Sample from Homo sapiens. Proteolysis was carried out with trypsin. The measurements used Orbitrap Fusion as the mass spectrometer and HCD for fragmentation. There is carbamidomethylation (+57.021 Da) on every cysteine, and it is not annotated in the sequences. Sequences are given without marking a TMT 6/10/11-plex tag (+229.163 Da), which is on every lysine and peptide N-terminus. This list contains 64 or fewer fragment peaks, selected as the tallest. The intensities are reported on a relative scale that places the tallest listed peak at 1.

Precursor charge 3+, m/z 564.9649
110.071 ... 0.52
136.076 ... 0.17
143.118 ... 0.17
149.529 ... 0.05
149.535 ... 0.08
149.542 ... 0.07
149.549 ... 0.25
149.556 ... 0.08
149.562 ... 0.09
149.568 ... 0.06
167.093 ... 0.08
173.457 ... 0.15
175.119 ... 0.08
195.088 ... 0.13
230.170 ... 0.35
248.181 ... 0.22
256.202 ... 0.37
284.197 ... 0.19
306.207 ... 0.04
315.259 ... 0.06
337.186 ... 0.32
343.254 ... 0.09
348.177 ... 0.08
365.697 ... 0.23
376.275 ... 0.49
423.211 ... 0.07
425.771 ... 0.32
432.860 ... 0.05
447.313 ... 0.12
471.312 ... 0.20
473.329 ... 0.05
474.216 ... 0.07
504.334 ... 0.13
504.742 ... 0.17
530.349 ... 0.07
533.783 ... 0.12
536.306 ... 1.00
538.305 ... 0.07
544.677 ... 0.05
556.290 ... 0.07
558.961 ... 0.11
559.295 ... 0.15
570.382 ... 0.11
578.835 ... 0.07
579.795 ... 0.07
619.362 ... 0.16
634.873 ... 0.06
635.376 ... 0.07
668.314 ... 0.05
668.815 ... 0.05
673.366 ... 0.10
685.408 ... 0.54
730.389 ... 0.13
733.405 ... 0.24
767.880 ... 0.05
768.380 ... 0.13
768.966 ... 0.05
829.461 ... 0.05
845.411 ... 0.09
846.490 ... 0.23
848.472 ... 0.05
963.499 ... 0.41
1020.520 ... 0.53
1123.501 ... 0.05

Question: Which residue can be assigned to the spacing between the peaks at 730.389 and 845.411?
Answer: Taking the difference yields 115.022, in agreement with aspartate (D), residue mass 115.027.

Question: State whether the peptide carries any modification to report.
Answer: No, there is none to report.

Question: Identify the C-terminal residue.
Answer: It is lysine (K).

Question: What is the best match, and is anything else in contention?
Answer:
1) IQVDYDGHCK, probability 0.99

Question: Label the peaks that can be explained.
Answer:
mz,ion
110.071,imm. H
136.076,imm. Y
167.093,internal-GH-28
195.088,internal-GH
230.170,whole tag
315.259,a1
337.186,y3^2+
343.254,b1
365.697,y4^2+
376.275,y1
423.211,y5^2+
471.312,b2
504.742,y6^2+
536.306,y2
558.961,parent-18^3+
559.295,parent-18^3+ 13C
570.382,b3
673.366,y3
685.408,b4
730.389,y4
845.411,y5
848.472,b5
963.499,b6
1020.520,b7
1123.501,y7

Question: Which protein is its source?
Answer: Follistatin-related protein 1 (FSTL1, Q12841), residues 90 to 99.

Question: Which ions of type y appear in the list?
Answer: y1, y2, y3, y4, y5, y6 and y7.

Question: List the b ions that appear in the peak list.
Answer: b1, b2, b3, b4, b5, b6 and b7.